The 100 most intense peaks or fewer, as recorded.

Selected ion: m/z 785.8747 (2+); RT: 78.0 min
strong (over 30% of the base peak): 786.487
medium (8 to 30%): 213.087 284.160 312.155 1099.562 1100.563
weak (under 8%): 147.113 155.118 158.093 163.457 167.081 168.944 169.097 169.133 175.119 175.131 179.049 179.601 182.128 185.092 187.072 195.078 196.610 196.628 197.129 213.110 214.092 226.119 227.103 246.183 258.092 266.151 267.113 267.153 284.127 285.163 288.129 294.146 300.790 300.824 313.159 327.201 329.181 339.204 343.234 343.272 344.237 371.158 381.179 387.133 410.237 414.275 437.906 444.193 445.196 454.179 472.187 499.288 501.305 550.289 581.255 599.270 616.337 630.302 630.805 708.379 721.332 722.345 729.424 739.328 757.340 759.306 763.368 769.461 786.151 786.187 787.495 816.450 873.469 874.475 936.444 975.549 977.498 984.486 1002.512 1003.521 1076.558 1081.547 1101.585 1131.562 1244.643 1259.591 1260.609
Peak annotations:
1099.562	y11
213.087	b2
312.155	b3
1100.563	y11 iso1
284.160	a3
343.234	y3
873.469	y9
185.092	a2
1259.591	y12
1002.512	y10
472.187	b4
501.305	y5
444.193	a4
147.113	y1
313.159	b3 iso1
616.337	y6
599.270	internal PEGSID
550.289	y11++
874.475	y9 iso1
214.092	b2 iso1
630.302	y12++
227.103	internal PE
387.133	internal C(+57.02)PE
294.146	b3-H2O
1003.521	y10 iso1
169.133	internal PV-CO
284.127	internal PEG
816.450	y8
197.129	internal PV
729.424	y7
414.275	y4
187.072	internal EG
371.158	internal PEGS
195.078	b2-H2O
1081.547	y11-H2O
454.179	b4-H2O
445.196	a4 iso1
258.092	internal C(+57.02)P
344.237	y3 iso1
984.486	y10-H2O
630.805	y12++ iso1
246.183	y2
285.163	a3 iso1
169.097	internal AP
Likeliest peptide: (+26.02)-EGVC(+57.02)PEGSIDSAPVK (confidence 85%)
Mods: an acetaldehyde adduct on the N-terminus and carbamidomethylation on C4; Calculated mass: 1569.7345 Da

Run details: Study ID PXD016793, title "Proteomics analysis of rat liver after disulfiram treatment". The origin of the sample is Rattus norvegicus. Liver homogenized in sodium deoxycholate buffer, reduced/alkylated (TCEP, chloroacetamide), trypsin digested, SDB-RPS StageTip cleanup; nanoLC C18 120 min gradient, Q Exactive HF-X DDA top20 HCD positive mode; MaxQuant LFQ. Experimental condition: strain: Sprague-Dawley; material: liver; treatment: disulfiram; dose: 100 mg/kg body weight; medium: standard diet; time: 12 weeks. Cleavage enzyme: trypsin. Tandem mass spectra were obtained by HCD.